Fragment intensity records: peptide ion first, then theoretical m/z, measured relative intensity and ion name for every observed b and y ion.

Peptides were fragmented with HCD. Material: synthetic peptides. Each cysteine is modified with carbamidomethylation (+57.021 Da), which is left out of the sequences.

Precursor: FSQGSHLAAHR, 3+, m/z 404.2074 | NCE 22
BEGIN PEAKS
175.12; 30 (y1)
235.11; 130 (b2)
284.17; 20 (y5^2)
312.18; 20 (y2)
322.64; 20 (b6^2)
352.70; 20 (y6^2)
383.21; 40 (y3)
396.22; 30 (y7^2)
424.73; 280 (y8^2)
454.25; 100 (y4)
488.76; 390 (y9^2)
532.27; 1000 (y10^2)
567.34; 50 (y5)
644.28; 20 (b6)
704.40; 10 (y6)
848.45; 10 (y8)
END PEAKS

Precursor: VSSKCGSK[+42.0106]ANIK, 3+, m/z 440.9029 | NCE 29
BEGIN PEAKS
147.11; 90 (y1)
187.11; 80 (b2)
260.20; 60 (y2)
374.24; 50 (y3)
445.28; 110 (y4)
460.24; 50 (y8^2)
524.28; 260 (y9^2)
567.80; 330 (y10^2)
611.32; 1000 (y11^2)
615.38; 60 (y5)
702.41; 40 (y6)
759.44; 260 (y7)
919.47; 440 (y8)
1047.56; 30 (y9)
END PEAKS

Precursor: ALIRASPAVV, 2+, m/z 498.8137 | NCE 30
BEGIN PEAKS
118.09; 150 (y1)
185.13; 10 (b2)
217.15; 120 (y2)
306.70; 20 (b6^2)
355.22; 70 (b7^2)
385.24; 20 (y4)
390.74; 70 (b8^2)
440.27; 20 (b9^2)
612.38; 80 (b6)
709.44; 10 (b7)
780.47; 1000 (b8)
812.50; 20 (y8)
879.54; 300 (b9)
END PEAKS

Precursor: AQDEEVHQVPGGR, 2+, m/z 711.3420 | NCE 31
BEGIN PEAKS
175.12; 120 (y1)
200.10; 70 (b2)
315.13; 60 (b3)
375.70; 60 (y7^2)
386.21; 1000 (y4)
485.28; 290 (y5)
554.28; 80 (y10^2)
573.22; 90 (b5)
613.34; 370 (y6)
750.40; 580 (y7)
809.34; 80 (b7)
849.47; 90 (y8)
937.40; 300 (b8)
978.51; 100 (y9)
1036.47; 330 (b9)
1107.55; 80 (y10)
1222.58; 100 (y11)
END PEAKS